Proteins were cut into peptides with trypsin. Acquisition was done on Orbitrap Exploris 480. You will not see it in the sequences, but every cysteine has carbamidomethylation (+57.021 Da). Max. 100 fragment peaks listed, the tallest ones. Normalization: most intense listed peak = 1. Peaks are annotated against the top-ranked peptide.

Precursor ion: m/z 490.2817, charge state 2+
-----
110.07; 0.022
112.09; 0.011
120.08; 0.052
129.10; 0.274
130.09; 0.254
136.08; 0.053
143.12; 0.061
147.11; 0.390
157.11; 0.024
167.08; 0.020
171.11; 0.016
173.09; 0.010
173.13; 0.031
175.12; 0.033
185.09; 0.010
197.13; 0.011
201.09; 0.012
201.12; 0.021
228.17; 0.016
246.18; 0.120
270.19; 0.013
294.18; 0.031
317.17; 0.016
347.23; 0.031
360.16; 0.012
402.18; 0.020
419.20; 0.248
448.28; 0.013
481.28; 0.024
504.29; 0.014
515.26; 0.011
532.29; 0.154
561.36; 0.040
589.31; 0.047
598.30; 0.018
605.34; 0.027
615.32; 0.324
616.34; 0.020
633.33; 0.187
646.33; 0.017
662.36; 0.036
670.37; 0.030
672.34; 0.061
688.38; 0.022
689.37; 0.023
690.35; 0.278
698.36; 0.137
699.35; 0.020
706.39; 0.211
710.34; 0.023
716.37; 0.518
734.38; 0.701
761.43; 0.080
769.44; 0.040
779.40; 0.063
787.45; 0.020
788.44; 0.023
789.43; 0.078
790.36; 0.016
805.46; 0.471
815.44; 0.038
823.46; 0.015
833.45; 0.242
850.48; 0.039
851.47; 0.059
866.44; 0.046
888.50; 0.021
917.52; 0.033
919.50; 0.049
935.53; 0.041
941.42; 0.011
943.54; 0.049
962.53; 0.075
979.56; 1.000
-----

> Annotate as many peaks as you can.
imm(R-17) 112.09, imm(F) 120.08, y1-18 129.10, y1-17 130.09, y1 147.11, int(TV-28) 173.13, int(TV) 201.12, y2-18 228.17, y2 246.18, b5(2+) 317.17, y3 347.23, b3-17 402.18, b3 419.20, y4 448.28, precursor-18(2+) 481.28, a4 504.29, b4-17 515.26, b4 532.29, y5 561.36, a5 605.34, b5-18 615.32, b5 633.33, a6 706.39, b6-18 716.37, b6 734.38, a7 805.46, b7-18 815.44, y7 823.46, b7 833.45, precursor 979.56

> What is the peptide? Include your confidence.
RFDITTVK (very strong)

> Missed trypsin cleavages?
1 missed, following R1.

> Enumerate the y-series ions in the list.
y1, y2, y3, y4, y5 and y7.